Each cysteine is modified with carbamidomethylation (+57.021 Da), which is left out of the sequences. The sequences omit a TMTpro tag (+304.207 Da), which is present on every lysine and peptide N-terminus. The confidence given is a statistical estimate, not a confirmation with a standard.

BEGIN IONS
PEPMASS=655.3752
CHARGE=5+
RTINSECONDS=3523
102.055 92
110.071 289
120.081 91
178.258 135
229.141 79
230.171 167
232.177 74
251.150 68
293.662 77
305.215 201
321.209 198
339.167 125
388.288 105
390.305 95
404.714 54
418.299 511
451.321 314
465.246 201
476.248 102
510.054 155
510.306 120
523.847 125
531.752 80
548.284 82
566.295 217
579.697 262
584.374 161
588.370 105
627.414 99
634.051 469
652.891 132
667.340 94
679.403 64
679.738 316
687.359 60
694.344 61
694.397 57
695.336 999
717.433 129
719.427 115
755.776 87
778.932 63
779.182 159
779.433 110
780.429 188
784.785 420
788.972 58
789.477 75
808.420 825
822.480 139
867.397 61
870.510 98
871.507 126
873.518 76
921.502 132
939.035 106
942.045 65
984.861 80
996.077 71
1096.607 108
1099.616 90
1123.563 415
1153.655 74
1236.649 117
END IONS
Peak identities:
immonium E	102.055
immonium H	110.071
internal-IH	251.150
cleaved tag	305.215
y1	451.321
b1	465.246
y3(2+)	523.847
b2-H2O	548.284
b2	566.295
y6(3+)	579.697
y4(2+)	588.370
y7(3+)	634.051
y5(2+)	652.891
a3	667.340
y8(3+)	679.738
b9(2+)	687.359
b3	695.336
y9(3+)	717.433
y10(3+)	755.776
a4	780.429
y11(3+)	784.785
b4	808.420
y12(3+)	822.480
b5	921.502
b7	1123.563
b8	1236.649
What it could be:
#1 CTELISDIHYKEEYKK (0.99)
Modifications: only the fixed ones
Chemical formula: C123[13C]28H242N26[15N]8O42S
Precursor error: +3.9 ppm
Share of listed intensity explained: 61%
Bond coverage: 14 of 15
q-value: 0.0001
Protein: Nebulette (Nebl, Q0II04)
Location: 45-60
Species: Mus musculus
Neutral mass: 3271.840 Da
Order taken from the database: Y14-K15

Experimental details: The sample was sourced from Mus musculus. The sample: material: heart. Digested with trypsin. Mass spectrometer: Orbitrap Fusion Lumos. Fragmentation method: HCD.